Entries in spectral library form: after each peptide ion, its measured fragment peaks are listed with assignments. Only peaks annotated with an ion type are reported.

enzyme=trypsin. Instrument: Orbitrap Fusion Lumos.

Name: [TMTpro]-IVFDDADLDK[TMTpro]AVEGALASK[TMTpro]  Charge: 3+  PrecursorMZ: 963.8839
305.21 29 whole tag
418.30 100 b1
451.32 45 y1
517.36 44 b2
538.35 84 y2
609.39 70 y3
664.44 22 b3
722.47 36 y4
779.46 47 b4
791.49 39 y10²⁺
793.51 25 y5
850.53 58 y6
870.99 34 b10²⁺
894.49 44 b5
905.55 31 y12²⁺
906.50 39 b11²⁺
907.01 51 b11²⁺ 13C
956.04 42 b12²⁺
979.57 52 y7
998.58 31 y14²⁺
1020.56 29 b13²⁺
1080.55 32 b7
1084.59 23 b15²⁺
1141.13 27 b16²⁺
1187.14 22 y17²⁺
1308.66 24 b9
Conf.: 0.99

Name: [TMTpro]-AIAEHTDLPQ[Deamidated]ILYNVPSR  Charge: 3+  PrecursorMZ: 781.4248
110.07 28 imm H
340.19 10 int LPQ[Deamidated]
342.17 11 y3-NH3
359.20 12 y3
413.74 25 b5²⁺
464.26 12 b6²⁺
512.77 24 b7-H2O²⁺
521.78 100 b7²⁺
560.37 14 b3
572.31 8 y5
578.32 22 b8²⁺
689.42 61 b4
691.37 18 b10²⁺
735.38 11 y6
775.42 20 precursor-H2O³⁺
848.46 20 y7
961.55 17 y8
1042.55 12 b7
1187.64 73 y10
1300.73 13 y11
1301.74 13 y11 13C
1415.73 12 y12
Conf.: 0.98